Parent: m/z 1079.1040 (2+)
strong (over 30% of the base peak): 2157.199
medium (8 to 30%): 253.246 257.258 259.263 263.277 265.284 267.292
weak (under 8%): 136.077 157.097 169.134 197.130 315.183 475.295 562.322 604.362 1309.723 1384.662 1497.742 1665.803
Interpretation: (tmtpro)-EGIPFPVPEVPLAFQGR
ID confidence: tentative
Precursor neutral mass: 2156.193 Da
Fragment annotation:
b3 604.362
y12 1309.723
prec 2157.199

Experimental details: This sample is of Cricetulus griseus origin. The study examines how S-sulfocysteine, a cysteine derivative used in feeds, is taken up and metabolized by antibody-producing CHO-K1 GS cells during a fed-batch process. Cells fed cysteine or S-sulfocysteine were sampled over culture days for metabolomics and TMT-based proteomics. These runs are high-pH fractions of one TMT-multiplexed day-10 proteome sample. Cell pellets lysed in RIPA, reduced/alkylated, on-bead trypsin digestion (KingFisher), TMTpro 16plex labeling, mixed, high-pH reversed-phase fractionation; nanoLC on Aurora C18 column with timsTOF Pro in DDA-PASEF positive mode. Conditions of this sample: run type: fraction series; strain: CHO-K1 GS; material: cells; extract: tryptic peptides, high pH reversed-phase fraction; fraction: fraction 3. Protease for the digest: trypsin. Spectrometer: timsTOF Pro.